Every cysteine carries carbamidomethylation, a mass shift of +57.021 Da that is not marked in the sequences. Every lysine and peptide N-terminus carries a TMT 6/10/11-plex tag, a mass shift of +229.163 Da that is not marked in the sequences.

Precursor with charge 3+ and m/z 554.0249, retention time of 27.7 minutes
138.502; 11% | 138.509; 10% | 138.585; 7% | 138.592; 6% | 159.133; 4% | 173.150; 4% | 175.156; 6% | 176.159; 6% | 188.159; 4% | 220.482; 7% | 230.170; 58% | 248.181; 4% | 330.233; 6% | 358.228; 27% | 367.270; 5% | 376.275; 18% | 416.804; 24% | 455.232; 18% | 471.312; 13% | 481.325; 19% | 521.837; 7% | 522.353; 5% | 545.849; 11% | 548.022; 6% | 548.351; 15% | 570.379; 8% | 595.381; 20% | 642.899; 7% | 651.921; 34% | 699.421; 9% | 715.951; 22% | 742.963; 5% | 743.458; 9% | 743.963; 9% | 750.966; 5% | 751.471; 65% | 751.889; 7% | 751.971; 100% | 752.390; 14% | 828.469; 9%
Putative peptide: QLVEEVKK
Match confidence: 99%
PTMs: only the fixed ones; Chemical formula: C67[13C]12H137N14[15N]3O20; Calculated monoisotopic mass: 1659.0539 Da; Error: -0.6 ppm; Bonds covered: 7 of 7; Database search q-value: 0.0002; Source protein: Glutaredoxin family protein (DQK91_14915, A0A6P1ZF32); Location: 52-59; Organism: Oceanidesulfovibrio marinus; Neutral mass: 1659.053 Da; Stretches of unproven order: none
Fragment matches: 230.17 (whole tag), 330.23 (a1), 358.23 (b1), 367.27 (y2 2+), 376.28 (y1), 416.80 (y3 2+), 471.31 (b2), 481.33 (y4 2+), 545.85 (y5 2+), 548.02 (p-H2O 3+), 548.35 (p-NH3 3+), 570.38 (b3), 595.38 (y6 2+), 642.90 (b7 2+), 651.92 (y7 2+), 699.42 (b4), 828.47 (b5)

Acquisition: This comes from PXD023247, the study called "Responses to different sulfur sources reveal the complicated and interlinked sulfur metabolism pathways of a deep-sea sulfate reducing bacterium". The sample comes from Oceanidesulfovibrio marinus. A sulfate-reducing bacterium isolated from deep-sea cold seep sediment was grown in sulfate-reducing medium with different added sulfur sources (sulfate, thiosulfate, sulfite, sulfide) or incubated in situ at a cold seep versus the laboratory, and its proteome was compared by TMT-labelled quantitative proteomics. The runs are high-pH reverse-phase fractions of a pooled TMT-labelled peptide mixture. Conditions of this sample: run type: fraction series; strain: CS1; material: cells. Proteins were proteolysed with trypsin. Mass spectrometer Q Exactive Plus, fragmentation HCD.